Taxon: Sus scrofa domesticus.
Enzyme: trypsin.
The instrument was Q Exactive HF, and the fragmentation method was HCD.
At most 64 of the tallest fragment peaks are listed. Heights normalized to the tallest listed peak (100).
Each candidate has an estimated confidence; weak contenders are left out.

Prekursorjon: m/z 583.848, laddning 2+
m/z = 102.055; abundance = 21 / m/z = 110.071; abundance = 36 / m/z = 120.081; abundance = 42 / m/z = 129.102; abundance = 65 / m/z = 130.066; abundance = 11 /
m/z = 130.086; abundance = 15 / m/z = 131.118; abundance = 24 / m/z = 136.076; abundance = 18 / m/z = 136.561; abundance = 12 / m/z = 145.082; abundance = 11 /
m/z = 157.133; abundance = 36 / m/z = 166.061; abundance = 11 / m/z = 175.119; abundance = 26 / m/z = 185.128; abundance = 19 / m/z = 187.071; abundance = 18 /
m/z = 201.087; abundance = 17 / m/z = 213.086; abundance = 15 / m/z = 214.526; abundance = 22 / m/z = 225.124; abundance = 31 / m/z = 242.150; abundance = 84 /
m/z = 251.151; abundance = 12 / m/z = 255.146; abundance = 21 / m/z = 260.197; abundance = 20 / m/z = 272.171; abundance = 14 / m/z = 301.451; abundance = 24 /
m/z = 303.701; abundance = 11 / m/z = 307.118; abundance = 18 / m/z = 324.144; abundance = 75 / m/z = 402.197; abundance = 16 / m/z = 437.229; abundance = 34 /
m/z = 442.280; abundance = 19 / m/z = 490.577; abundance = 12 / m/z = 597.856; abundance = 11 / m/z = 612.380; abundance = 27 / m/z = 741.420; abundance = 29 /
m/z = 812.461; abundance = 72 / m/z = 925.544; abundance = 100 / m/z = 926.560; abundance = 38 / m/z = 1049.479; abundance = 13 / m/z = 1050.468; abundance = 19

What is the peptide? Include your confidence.
1. LQIAEAVGLPR (99%)

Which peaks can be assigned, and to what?
* 102.055 = imm(E)
* 175.119 = y1
* 225.124 = b2-NH3
* 242.150 = b2
* 255.146 = y2-NH3
* 272.171 = y2
* 442.280 = y4
* 612.380 = y6
* 741.420 = y7
* 812.461 = y8
* 925.544 = y9